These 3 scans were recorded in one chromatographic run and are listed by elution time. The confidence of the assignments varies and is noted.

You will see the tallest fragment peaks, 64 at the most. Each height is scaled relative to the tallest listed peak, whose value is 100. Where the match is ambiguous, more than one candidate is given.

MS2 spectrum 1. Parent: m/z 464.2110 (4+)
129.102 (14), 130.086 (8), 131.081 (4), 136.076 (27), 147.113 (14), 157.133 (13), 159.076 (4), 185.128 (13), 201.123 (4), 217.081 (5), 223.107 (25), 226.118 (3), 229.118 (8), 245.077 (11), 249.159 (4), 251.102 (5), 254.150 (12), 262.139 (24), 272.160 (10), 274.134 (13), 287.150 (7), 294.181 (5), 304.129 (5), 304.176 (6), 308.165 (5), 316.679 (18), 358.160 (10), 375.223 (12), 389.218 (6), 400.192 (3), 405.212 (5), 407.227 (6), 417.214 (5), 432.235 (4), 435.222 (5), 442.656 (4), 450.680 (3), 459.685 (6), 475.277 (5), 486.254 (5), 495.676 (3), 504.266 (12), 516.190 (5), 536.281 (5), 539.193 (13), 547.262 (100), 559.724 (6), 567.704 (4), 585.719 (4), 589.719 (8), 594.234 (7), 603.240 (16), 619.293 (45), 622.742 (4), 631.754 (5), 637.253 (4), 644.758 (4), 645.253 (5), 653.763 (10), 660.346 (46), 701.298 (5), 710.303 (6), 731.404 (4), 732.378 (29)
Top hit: LASYLTSAESQENQFK with a calcium ion in place of two protons (+37.947 Da) (unlocalised)
Posterior probability: 90%
Annotation: 147.113: y1; 294.181: y2; 536.281: y4; 459.685: y7^2; 559.724: y9^2; 603.240: y10^2; 653.763: y11^2; 710.303: y12^2; 185.128: b2; 272.160: b3; 435.222: b4; 129.102: y1-H2O; 130.086: y1-NH3; 405.212: y3-NH3; 450.680: y7-H2O^2; 594.234: y10-H2O^2; 644.758: y11-H2O^2; 645.253: y11-NH3^2; 701.298: y12-H2O^2; 254.150: b3-H2O; 417.214: b4-H2O; 157.133: a2; 407.227: a4; 136.076: Y immonium

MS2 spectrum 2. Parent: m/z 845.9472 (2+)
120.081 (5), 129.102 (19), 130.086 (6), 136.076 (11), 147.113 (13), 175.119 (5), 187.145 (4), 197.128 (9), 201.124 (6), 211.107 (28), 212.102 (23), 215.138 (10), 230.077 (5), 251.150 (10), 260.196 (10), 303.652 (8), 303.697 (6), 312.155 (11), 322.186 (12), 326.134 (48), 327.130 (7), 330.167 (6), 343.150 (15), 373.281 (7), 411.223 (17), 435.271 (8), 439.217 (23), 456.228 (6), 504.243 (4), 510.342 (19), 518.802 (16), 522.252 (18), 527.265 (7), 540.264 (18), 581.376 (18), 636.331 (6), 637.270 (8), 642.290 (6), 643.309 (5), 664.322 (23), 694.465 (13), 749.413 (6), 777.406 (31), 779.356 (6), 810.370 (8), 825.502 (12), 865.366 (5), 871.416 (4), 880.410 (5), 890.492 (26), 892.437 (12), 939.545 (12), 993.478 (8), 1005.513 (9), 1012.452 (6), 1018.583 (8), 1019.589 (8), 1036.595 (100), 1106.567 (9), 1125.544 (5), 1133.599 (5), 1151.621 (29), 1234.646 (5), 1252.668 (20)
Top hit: IN(-17.03)DLTDPNMLAHLLK
Posterior probability: 75%
Annotation: 147.113: y1; 260.196: y2; 373.281: y3; 510.342: y4; 581.376: y5; 694.465: y6; 825.502: y7; 939.545: y8; 1036.595: y9; 518.802: y9^2; 1151.621: y10; 1252.668: y11; 211.107: b2; 326.134: b3; 439.217: b4; 540.264: b5; 129.102: y1-H2O; 130.086: y1-NH3; 1133.599: y10-H2O; 1234.646: y11-H2O; 522.252: b5-H2O; 411.223: a4; 187.145: int LT-CO; 197.128: int LT-H2O; 212.102: int PN; 215.138: int LT; 251.150: int HL; 312.155: int DLT-H2O; 322.186: int LAH; 327.130: int DPN; 330.167: int DLT; 435.271: int LAHL; 456.228: int PNML; 527.265: int PNMLA; 664.322: int PNMLAH

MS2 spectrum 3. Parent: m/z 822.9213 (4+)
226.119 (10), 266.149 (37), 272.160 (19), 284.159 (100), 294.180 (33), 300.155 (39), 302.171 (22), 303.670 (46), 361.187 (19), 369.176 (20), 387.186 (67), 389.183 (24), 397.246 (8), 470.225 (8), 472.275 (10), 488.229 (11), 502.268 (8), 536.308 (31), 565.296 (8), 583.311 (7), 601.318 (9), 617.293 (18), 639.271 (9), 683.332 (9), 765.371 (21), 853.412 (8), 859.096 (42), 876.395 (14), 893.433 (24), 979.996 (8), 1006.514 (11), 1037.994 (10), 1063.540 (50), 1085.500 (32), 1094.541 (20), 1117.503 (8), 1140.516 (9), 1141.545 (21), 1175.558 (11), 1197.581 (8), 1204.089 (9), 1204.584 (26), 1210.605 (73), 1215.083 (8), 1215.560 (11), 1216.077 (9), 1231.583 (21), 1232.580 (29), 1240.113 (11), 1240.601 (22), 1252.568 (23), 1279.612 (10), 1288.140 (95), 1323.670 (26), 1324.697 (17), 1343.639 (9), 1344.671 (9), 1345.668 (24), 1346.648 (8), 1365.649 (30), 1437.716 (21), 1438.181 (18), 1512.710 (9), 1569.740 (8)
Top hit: ITSIADIPAGYIDKENELIFGIQNDELFK + a sodium ion in place of a proton (+21.982 Da) (site open)
Posterior probability: 90%
Annotation: 294.180: y2; 536.308: y4; 765.371: y6; 893.433: y7; 1006.514: y8; 1063.540: y9; 1210.605: y10; 1323.670: y11; 979.996: y16^2; 1204.089: y20^2; 1288.140: y22^2; 859.096: y22^3; 1344.671: y23^2; 1437.716: y25^2; 302.171: b3; 601.318: b6; 876.395: y7-NH3; 1279.612: y22-NH3^2; 284.159: b3-H2O; 397.246: b4-H2O; 583.311: b6-H2O; 853.412: b16-H2O^2; 226.119: int PAG; 272.160: int SIA; 300.155: int IAD; 387.186: int SIAD; 389.183: int PAGY; 502.268: int PAGYI; 617.293: int PAGYID

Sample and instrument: Organism(s): Streptococcus mutans serotype C. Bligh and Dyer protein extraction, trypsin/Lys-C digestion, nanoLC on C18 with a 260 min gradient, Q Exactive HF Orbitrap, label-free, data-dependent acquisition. Conditions of this sample: material: cytoplasmic membrane; medium: Terleckyj defined medium; genotype: wild type. Proteins were digested with trypsin. Instrument of acquisition: Q Exactive HF.